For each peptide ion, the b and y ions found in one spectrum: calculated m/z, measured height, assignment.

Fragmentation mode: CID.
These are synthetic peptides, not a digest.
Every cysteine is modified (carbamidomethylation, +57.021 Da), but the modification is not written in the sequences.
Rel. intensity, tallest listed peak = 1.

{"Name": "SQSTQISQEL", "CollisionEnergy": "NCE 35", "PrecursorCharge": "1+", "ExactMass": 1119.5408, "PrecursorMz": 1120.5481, "ms2": {"476.235": [0.020, "y4"], "532.236": [0.060, "b5"], "589.319": [0.080, "y5"], "645.320": [0.370, "b6"], "717.378": [0.080, "y6"], "732.352": [0.090, "b7"], "818.425": [0.060, "y7"], "860.411": [0.300, "b8"], "905.457": [0.150, "y8"], "989.453": [1.000, "b9"]}}

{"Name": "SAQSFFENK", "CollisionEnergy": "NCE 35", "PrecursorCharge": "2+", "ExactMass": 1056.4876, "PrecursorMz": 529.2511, "ms2": {"159.076": [0.030, "b2"], "261.156": [0.120, "y2"], "287.135": [0.100, "b3"], "374.167": [0.100, "b4"], "390.198": [0.130, "y3"], "450.217": [1.000, "y7^2"], "485.735": [0.050, "y8^2"], "521.235": [0.170, "b5"], "537.267": [0.290, "y4"], "668.304": [0.100, "b6"], "684.335": [0.190, "y5"], "771.367": [0.620, "y6"], "797.346": [0.070, "b7"], "899.426": [0.210, "y7"], "911.389": [0.030, "b8"]}}

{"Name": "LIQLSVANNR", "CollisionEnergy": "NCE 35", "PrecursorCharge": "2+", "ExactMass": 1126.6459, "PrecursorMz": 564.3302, "ms2": {"175.119": [0.030, "y1"], "227.175": [0.140, "b2"], "289.162": [0.070, "y2"], "330.675": [0.010, "y6^2"], "355.234": [0.500, "b3"], "403.205": [0.440, "y3"], "451.246": [0.810, "y8^2"], "468.318": [0.350, "b4"], "474.242": [1.000, "y4"], "507.788": [0.100, "y9^2"], "555.350": [0.860, "b5"], "573.310": [0.470, "y5"], "654.419": [0.220, "b6"], "660.342": [0.860, "y6"], "725.456": [0.210, "b7"], "773.426": [0.570, "y7"], "839.499": [0.040, "b8"], "901.485": [0.420, "y8"], "953.541": [0.020, "b9"]}}

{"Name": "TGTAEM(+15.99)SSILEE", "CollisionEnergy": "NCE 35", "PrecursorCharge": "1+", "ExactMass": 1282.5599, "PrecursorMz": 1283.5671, "ms2": {"460.204": [0.037, "b5"], "607.239": [0.049, "b6"], "677.335": [0.037, "y6"], "694.271": [0.073, "b7"], "781.303": [0.037, "b8"], "824.371": [0.085, "y7"], "894.387": [0.415, "b9"], "953.413": [0.195, "y8"], "1007.471": [0.439, "b10"], "1024.450": [0.061, "y9"], "1125.498": [0.024, "y10"], "1136.514": [1.000, "b11"], "1182.519": [0.012, "y11"]}}